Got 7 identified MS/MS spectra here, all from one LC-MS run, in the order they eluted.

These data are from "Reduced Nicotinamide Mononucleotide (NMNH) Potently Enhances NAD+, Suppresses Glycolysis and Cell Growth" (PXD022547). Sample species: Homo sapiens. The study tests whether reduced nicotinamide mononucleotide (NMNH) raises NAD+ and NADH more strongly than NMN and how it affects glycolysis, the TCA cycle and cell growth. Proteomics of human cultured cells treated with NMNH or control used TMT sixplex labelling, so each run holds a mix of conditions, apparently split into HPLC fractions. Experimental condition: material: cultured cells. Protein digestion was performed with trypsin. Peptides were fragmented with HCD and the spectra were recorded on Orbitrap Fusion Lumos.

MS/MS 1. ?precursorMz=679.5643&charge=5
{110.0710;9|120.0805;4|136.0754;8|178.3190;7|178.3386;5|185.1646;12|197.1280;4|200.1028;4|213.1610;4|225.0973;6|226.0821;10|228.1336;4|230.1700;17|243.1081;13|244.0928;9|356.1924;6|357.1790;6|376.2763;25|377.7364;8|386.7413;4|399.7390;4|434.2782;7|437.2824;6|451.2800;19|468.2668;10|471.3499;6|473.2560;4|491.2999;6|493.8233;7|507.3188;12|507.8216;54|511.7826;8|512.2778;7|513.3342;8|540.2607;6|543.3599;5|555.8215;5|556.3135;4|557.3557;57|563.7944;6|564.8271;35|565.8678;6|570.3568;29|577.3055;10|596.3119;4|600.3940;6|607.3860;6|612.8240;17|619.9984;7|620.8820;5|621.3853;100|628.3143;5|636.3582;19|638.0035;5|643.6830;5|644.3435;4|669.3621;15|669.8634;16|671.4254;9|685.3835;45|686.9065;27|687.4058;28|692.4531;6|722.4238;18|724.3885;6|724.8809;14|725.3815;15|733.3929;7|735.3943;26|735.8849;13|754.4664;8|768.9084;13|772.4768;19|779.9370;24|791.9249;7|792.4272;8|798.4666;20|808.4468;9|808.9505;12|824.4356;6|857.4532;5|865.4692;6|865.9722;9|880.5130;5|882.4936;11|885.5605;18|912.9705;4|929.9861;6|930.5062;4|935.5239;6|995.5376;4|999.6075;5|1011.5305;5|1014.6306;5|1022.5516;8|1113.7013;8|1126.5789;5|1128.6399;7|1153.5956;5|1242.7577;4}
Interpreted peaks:
- 110.0710: H immonium
- 185.1646: LV-28 internal
- 200.1028: QA internal
- 213.1610: LV internal
- 225.0973: SH internal
- 226.0821: EN-18 internal
- 228.1336: VQ internal
- 230.1700: whole tag
- 243.1081: NQ internal
- 244.0928: EN internal
- 376.2763: y1
- 399.7390: y5^2+
- 451.2800: b4^2+
- 468.2668: y6^2+
- 507.8216: b5^2+
- 511.7826: y7^2+
- 513.3342: y2
- 557.3557: b6^2+
- 570.3568: y3
- 577.3055: y8^2+
- 612.8240: y9^2+
- 621.3853: b7^2+
- 669.3621: y10^2+
- 669.8634: y10^2+ iso1
- 685.3835: y4
- 686.9065: b8^2+
- 687.4058: b8^2+ iso1
- 722.4238: b9^2+
- 724.3885: y11-18^2+
- 724.8809: y11-17^2+
- 725.3815: y11-17^2+ iso1
- 733.3929: y11^2+
- 768.9084: y12^2+
- 779.9370: b10^2+
- 798.4666: y5
- 808.4468: b11^2+
- 808.9505: b11^2+ iso1
- 824.4356: y13-17^2+
- 865.4692: b12^2+
- 865.9722: b12^2+ iso1
- 935.5239: y6
- 1014.6306: b5
- 1022.5516: y7
- 1113.7013: b6
- 1153.5956: y8
Top candidate: (tmt)-K(tmt)ENALVQMADGNQAQLAMSHLN(deam)GHK(tmt), probability 99%
Protein's organism: Homo sapiens
Order taken from the database: K1-A4

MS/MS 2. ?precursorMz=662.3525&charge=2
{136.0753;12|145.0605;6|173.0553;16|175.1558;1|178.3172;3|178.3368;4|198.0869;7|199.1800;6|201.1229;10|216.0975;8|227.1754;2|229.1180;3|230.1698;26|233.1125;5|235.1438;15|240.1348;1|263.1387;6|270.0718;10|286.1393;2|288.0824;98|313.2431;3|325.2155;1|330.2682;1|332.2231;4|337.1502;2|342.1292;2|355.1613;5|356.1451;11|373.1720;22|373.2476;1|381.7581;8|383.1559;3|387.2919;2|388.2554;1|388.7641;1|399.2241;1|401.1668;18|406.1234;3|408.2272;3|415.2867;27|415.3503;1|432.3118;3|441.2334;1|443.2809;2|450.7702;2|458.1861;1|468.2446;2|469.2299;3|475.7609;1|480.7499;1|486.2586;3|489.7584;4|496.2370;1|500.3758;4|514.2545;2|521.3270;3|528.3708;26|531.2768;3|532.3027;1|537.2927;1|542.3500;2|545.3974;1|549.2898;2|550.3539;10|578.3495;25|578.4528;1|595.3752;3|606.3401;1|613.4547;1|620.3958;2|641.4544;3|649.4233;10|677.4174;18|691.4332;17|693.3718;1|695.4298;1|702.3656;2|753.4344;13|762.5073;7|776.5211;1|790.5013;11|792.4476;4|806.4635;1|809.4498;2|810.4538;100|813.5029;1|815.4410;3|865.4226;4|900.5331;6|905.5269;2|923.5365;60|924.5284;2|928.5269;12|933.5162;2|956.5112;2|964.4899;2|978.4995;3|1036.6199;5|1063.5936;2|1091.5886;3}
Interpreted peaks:
- 136.0753: Y immonium
- 145.0605: a2
- 173.0553: b2
- 199.1800: IL-28 internal
- 201.1229: DI-28 internal
- 227.1754: IL internal
- 229.1180: DI internal
- 230.1698: whole tag
- 233.1125: y2
- 235.1438: YV-28 internal
- 263.1387: YV internal
- 270.0718: b3-18
- 286.1393: GDI internal
- 288.0824: b3
- 373.1720: a4
- 383.1559: b4-18
- 387.2919: GK(tmt)-28 internal
- 399.2241: GDIL internal
- 401.1668: b4
- 415.2867: GK(tmt) internal
- 496.2370: b5-18
- 514.2545: b5
- 521.3270: K(tmt)Y internal
- 528.3708: LGK(tmt) internal
- 537.2927: b8-18^2+
- 578.3495: GK(tmt)Y internal
- 620.3958: K(tmt)YV internal
- 641.4544: ILGK(tmt) internal
- 677.4174: GK(tmt)YV internal
- 691.4332: LGK(tmt)Y internal
- 753.4344: y4
- 792.4476: y5-18
- 810.4538: y5
- 900.5331: a7
- 905.5269: y6-18
- 923.5365: y6
- 928.5269: b7
- 1036.6199: y7
- 1063.5936: a8
- 1091.5886: b8
Top candidate: DGDILGK(tmt)YVD, probability 99%
Protein's organism: Homo sapiens
Order taken from the database: D1-G2, V9-D10

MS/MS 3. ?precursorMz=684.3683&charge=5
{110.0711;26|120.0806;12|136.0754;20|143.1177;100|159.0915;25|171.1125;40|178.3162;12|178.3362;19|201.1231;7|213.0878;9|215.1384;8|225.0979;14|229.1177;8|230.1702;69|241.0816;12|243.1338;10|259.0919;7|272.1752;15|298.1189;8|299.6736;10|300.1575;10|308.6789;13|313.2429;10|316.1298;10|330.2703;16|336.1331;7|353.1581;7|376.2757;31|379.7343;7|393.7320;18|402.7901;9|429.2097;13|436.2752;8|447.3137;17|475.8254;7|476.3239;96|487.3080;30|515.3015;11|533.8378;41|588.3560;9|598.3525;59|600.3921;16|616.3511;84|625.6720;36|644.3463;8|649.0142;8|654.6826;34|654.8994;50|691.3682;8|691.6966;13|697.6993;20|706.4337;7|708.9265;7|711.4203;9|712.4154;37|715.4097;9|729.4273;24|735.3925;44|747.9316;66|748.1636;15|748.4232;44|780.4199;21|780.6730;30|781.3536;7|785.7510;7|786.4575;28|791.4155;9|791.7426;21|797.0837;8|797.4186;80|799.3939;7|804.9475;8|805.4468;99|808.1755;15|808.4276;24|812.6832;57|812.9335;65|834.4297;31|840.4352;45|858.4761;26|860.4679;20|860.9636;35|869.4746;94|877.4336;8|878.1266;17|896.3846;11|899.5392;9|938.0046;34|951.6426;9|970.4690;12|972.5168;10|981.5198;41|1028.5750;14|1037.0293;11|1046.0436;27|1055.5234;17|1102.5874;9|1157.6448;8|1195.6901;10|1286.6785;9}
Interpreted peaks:
- 110.0711: H immonium
- 120.0806: F immonium
- 143.1177: a2
- 159.0915: W immonium
- 171.1125: b2
- 201.1231: VE-28 internal
- 215.1384: IE-28 internal
- 225.0979: SH internal
- 229.1177: VE internal
- 230.1702: whole tag
- 241.0816: EE-18 internal
- 243.1338: IE internal
- 259.0919: EE internal
- 298.1189: EW-18 internal
- 300.1575: b3
- 316.1298: EW internal
- 353.1581: SHQ internal
- 376.2757: y1
- 393.7320: b5^2+
- 402.7901: y3^2+
- 447.3137: y2
- 476.3239: y4^2+
- 487.3080: EK(tmt) internal
- 533.8378: y5^2+
- 598.3525: y6^2+
- 600.3921: EK(tmt)I internal
- 616.3511: EEK(tmt) internal
- 625.6720: y12^3+
- 654.6826: y13^3+
- 654.8994: y7^2+
- 697.6993: y14^3+
- 712.4154: y8^2+
- 735.3925: y15^3+
- 747.9316: y9^2+
- 786.4575: b5
- 797.4186: y16^3+
- 805.4468: y10^2+
- 840.4352: y17^3+
- 860.4679: y11-18^2+
- 860.9636: y11-17^2+
- 869.4746: y11^2+
- 878.1266: y18^3+
- 899.5392: b6
- 938.0046: y12^2+
- 951.6426: y4
- 972.5168: y13-18^2+
- 981.5198: y13^2+
- 1028.5750: b7
- 1037.0293: y14-18^2+
- 1046.0436: y14^2+
- 1055.5234: b16^2+
- 1102.5874: y15^2+
Top candidate: AVEEK(tmt)IEWLESHQDADIEDFK(tmt)AK(tmt), probability 99%
Protein's organism: Homo sapiens
Order taken from the database: A1-V2, E4-K5

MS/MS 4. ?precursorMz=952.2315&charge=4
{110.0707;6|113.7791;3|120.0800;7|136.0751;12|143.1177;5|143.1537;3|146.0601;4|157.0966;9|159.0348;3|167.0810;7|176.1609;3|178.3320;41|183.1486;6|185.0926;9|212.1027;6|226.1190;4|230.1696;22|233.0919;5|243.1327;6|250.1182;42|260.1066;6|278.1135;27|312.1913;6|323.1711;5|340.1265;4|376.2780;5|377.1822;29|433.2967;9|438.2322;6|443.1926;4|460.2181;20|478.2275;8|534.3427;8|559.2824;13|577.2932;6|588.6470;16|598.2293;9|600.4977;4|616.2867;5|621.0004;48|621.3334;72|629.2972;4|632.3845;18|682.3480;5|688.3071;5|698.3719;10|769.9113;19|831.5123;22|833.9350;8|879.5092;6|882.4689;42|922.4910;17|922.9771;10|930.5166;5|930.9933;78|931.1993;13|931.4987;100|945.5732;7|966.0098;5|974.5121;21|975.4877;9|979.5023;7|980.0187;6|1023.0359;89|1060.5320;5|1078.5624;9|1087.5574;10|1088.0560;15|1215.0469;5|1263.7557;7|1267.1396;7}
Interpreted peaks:
- 136.0751: Y immonium
- 157.0966: PS-28 internal
- 167.0810: PS-18 internal
- 185.0926: PS internal
- 212.1027: NP internal
- 226.1190: PQ internal
- 230.1696: whole tag
- 243.1327: LE internal
- 250.1182: a2
- 260.1066: b2-18
- 278.1135: b2
- 312.1913: PLT internal
- 323.1711: PPQ internal
- 376.2780: y1
- 377.1822: b3
- 433.2967: y2
- 460.2181: b4-18
- 478.2275: b4
- 534.3427: y3
- 559.2824: b5-18
- 577.2932: b5
- 588.6470: y13^3+
- 598.2293: PPQC(cam)D internal
- 621.0004: y14^3+
- 621.3334: y14^3+ iso1
- 632.3845: y9^2+
- 769.9113: y11^2+
- 831.5123: y6
- 833.9350: y12^2+
- 882.4689: y13^2+
- 922.4910: y14-17^2+
- 930.9933: y14^2+
- 931.4987: y14^2+ iso1
- 974.5121: y15^2+
- 1023.0359: y16^2+
- 1078.5624: y17-18^2+
- 1087.5574: y17^2+
- 1088.0560: y17^2+ iso1
- 1263.7557: y9
Top candidate: NYVTVMQNNPLTSGLEPSPPQC(cam)DYIRPSLTGK(tmt), probability 99%
Protein's organism: Homo sapiens
Order taken from the database: N1-Y2, M6-L15, C22-D23, Y24-R26, P27-L29

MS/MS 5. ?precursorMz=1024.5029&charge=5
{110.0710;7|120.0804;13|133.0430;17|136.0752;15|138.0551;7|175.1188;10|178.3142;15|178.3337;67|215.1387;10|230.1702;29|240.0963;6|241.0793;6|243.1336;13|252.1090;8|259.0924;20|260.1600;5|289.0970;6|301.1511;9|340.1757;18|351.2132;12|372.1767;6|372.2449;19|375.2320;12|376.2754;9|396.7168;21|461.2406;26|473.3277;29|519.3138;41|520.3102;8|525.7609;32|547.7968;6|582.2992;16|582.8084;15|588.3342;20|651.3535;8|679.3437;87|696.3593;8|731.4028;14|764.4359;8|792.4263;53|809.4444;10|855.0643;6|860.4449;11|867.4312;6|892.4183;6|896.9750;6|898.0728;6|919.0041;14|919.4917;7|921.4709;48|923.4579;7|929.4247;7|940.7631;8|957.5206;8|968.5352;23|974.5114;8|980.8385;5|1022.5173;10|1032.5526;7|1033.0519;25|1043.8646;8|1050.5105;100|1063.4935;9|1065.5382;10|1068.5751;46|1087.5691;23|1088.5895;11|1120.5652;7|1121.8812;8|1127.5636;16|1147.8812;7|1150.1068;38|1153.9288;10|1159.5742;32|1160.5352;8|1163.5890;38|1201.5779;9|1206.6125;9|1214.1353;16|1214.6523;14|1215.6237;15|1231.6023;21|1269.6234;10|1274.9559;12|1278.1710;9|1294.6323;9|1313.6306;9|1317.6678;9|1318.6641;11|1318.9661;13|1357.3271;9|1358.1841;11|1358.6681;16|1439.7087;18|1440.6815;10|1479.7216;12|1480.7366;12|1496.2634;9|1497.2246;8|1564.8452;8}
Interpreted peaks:
- 110.0710: H immonium
- 120.0804: F immonium
- 133.0430: C(cam) immonium
- 136.0752: Y immonium
- 175.1188: y1
- 215.1387: LE-28 internal
- 230.1702: whole tag
- 241.0793: EE-18 internal
- 243.1336: LE internal
- 252.1090: HN internal
- 259.0924: EE internal
- 289.0970: C(cam)Q internal
- 372.1767: LEE internal
- 372.2449: b2
- 375.2320: y3
- 519.3138: b3
- 679.3437: b4
- 731.4028: y6
- 764.4359: a5
- 792.4263: b5
- 860.4449: y7
- 919.0041: y14^2+
- 921.4709: b6
- 929.4247: b14-17^2+
- 968.5352: y15^2+
- 1022.5173: a7
- 1033.0519: y16^2+
- 1050.5105: b7
- 1063.4935: b16^2+
- 1068.5751: y17^2+
- 1087.5691: y10
- 1150.1068: y18^2+
- 1159.5742: y27^3+
- 1163.5890: b8
- 1201.5779: b18^2+
- 1214.1353: y19^2+
- 1215.6237: y11
- 1274.9559: y30^3+
- 1278.1710: y20^2+
- 1294.6323: b9
- 1358.1841: y21^2+
- 1439.7087: y22^2+
- 1479.7216: y13
- 1480.7366: y13 iso1
- 1496.2634: y23^2+
Top candidate: (tmt)-AAFC(cam)LEELMMTNPHNHLYC(cam)QQYAEVK(tmt)YTQGGLENLELSR selected as M+2, probability 99%
Protein's organism: Homo sapiens
Order taken from the database: A1-A2, M10-N12, P13-H16, Y27-T28, G30-L32, N34-E36, L37-S38

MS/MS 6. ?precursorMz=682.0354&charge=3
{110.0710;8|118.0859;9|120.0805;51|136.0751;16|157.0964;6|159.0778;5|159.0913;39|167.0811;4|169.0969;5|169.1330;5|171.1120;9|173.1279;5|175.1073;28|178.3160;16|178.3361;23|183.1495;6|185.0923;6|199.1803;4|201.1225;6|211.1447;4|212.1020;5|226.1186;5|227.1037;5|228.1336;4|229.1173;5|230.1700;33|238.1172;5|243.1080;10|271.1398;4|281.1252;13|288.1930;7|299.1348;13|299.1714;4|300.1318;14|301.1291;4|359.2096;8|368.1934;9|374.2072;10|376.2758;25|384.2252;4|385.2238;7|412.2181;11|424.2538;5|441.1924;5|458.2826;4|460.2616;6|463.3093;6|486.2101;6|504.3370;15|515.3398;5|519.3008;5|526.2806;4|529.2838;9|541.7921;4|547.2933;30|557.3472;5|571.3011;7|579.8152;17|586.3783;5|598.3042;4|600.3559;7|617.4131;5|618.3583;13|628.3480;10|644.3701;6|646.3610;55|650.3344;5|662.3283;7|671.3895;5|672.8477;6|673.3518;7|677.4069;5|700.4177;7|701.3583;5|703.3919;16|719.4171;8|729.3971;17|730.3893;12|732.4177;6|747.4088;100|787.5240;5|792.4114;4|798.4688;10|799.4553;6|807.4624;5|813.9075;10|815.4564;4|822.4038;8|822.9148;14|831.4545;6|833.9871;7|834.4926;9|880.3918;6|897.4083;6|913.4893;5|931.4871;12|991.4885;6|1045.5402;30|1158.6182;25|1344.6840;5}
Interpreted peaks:
- 118.0859: y1
- 157.0964: y2-18
- 159.0913: W immonium
- 175.1073: y2
- 230.1700: whole tag
- 243.1080: GGQ internal
- 281.1252: PSN-18 internal
- 288.1930: y3
- 299.1348: PSN internal
- 299.1714: QGL internal
- 300.1318: GGQG internal
- 301.1291: WGG internal
- 359.2096: b1
- 412.2181: PSNL internal
- 460.2616: b2
- 519.3008: a3
- 529.2838: b3-18
- 547.2933: b3
- 628.3480: b4-18
- 646.3610: b4
- 719.4171: a5
- 729.3971: b5-18
- 747.4088: b5
- 913.4893: b7-18
- 931.4871: b7
- 1045.5402: b8
- 1158.6182: b9
- 1344.6840: b10
Top candidate: (tmt)-ETSVTPSNLWGGQGLLGV, probability 99%
Protein's organism: Homo sapiens
Cleavage: one end was not made by the enzyme
Order taken from the database: P6-S7, G11-L15

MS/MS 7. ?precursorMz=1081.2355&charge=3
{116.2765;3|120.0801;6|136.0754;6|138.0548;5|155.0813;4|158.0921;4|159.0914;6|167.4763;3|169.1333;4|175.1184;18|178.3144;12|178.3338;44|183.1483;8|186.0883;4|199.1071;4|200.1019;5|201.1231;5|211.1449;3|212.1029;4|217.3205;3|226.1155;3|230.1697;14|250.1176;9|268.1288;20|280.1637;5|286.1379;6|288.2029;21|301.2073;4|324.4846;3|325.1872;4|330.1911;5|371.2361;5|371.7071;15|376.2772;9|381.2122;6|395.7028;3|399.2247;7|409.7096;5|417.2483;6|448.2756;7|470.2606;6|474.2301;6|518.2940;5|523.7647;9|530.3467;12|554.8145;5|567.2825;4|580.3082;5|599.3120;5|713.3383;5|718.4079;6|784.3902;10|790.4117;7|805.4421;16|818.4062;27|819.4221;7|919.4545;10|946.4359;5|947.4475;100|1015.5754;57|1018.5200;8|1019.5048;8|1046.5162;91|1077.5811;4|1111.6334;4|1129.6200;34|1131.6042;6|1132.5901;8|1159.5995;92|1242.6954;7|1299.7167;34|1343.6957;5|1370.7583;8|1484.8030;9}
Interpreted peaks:
- 120.0801: F immonium
- 158.0921: y1-17
- 175.1184: y1
- 183.1483: IP-28 internal
- 186.0883: NA internal
- 201.1231: IS internal
- 211.1449: IP internal
- 212.1029: NP internal
- 230.1697: whole tag
- 268.1288: PST-18 internal
- 286.1379: PST internal
- 288.2029: y2
- 301.2073: b1
- 325.1872: LNP internal
- 399.2247: IPST internal
- 417.2483: y3
- 448.2756: b2
- 470.2606: PSTLA internal
- 518.2940: y4
- 718.4079: y6
- 790.4117: a6
- 805.4421: y7
- 818.4062: b6
- 919.4545: a7
- 947.4475: b7
- 1015.5754: y9
- 1018.5200: a8
- 1046.5162: b8
- 1129.6200: y10
- 1131.6042: a9
- 1159.5995: b9
- 1242.6954: y11
- 1299.7167: y12
- 1343.6957: b11
- 1370.7583: y13
- 1484.8030: y14
Top candidate: (tmt)-AFAD(-h2o)AMEVIPSTLAENAGLNPISTVTELR, probability 85%; alternatively another sequence or form, probability 15%
Protein's organism: Homo sapiens
Order taken from the database: A3-M6, P10-S11, T12-E15, P21-I22, T24-V25